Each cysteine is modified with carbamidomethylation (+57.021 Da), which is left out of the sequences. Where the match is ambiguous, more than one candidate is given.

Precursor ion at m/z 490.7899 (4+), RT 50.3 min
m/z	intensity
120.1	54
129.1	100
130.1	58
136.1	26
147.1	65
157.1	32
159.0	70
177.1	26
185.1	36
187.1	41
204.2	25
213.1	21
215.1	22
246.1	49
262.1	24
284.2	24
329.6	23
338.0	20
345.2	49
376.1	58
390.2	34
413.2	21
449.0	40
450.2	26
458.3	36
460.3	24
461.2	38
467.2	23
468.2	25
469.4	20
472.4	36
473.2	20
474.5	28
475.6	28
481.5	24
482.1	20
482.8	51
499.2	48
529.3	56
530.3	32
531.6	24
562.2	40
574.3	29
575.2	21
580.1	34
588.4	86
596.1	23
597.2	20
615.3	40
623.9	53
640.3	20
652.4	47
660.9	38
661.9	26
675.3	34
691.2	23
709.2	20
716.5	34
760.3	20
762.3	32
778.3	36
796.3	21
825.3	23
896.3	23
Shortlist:
1. IKDVNQLHLNAGQAIVVK (99%)
Monoisotopic mass: 1959.1265 Da
Mass error: +2.0 ppm
Intensity explained: 27%
Cleavages seen: 9 of 17
Source protein: Glycosyl hydrolase family 13 catalytic domain-containing protein (A0A913XXK1)
Protein positions: 512-529
Species: Exaiptasia diaphana
Residues whose order the peaks leave open: I1-L9
Ion assignments:
- y1-H2O, 129.1
- b10²⁺, 588.4
- y1, 147.1
- y5, 529.3
- b11²⁺, 623.9
- y2, 246.1
- y3, 345.2
- b12²⁺, 652.4
- y4, 458.3
- b13²⁺, 716.5
- b9²⁺, 531.6

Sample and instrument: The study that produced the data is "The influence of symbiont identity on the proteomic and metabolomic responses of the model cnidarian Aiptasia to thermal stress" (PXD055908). Sample from Exaiptasia diaphana. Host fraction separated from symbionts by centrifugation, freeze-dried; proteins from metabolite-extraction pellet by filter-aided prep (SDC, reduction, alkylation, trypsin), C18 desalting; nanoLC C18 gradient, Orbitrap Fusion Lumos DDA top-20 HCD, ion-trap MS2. The sample: material: host tissue fraction (symbionts removed). Peptides were generated by digestion with trypsin. Mass spectrometer Orbitrap Fusion Lumos, fragmentation HCD. Fragment tolerance: 0.5 m/z.